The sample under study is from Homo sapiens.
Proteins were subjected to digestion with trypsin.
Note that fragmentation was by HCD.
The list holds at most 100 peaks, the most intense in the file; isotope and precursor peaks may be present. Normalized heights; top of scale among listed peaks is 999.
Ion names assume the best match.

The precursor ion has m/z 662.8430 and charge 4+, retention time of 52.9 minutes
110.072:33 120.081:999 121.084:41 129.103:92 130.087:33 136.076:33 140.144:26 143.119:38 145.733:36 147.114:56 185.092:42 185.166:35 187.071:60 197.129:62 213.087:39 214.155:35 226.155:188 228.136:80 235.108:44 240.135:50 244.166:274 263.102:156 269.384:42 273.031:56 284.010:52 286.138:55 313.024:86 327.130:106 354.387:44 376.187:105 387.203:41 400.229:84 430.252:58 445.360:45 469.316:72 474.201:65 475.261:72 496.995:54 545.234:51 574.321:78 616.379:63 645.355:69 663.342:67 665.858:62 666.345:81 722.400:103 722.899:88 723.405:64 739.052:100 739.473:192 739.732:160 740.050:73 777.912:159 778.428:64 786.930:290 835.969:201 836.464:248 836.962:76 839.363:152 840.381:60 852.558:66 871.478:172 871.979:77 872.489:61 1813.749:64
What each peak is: 147.114 = y1; 244.166 = y2; 469.316 = y4; 616.379 = y5; 430.252 = y7^2+; 665.858 = y11^2+; 722.400 = y12^2+; 835.969 = y14^2+; 871.478 = y15^2+; 739.052 = y19^3+; 187.071 = b2; 286.138 = b3; 129.103 = y1-H2O; 130.087 = y1-NH3; 226.155 = y2-H2O; 777.912 = y13-NH3^2+; 185.092 = int. PD-CO; 213.087 = int. PD; 228.136 = int. VQ; 235.108 = int. DF-CO; 263.102 = int. DF; 327.130 = int. PDN; 474.201 = int. FPDN; 545.234 = int. PDNFA; 120.081 = imm F; 121.084 = imm F isotope; 722.899 = y12^2+ isotope; 723.405 = y12^2+ 2nd isotope; 836.464 = y14^2+ isotope; 836.962 = y14^2+ 2nd isotope; 871.979 = y15^2+ isotope
First choice: EGVFPDNFAVQINELDKDFPKPK selected as M+1
Probability: 90%
Monoisotopic mass: 2646.3330 Da
Protein match: CD2-associated protein (CD2AP, Q9Y5K6)
Residues: 317-339
Protein's organism: Homo sapiens
Residues whose order the peaks leave open: E1-G2, P5-F8, V10-Q11, N13-D16, K17-D18, P20-K21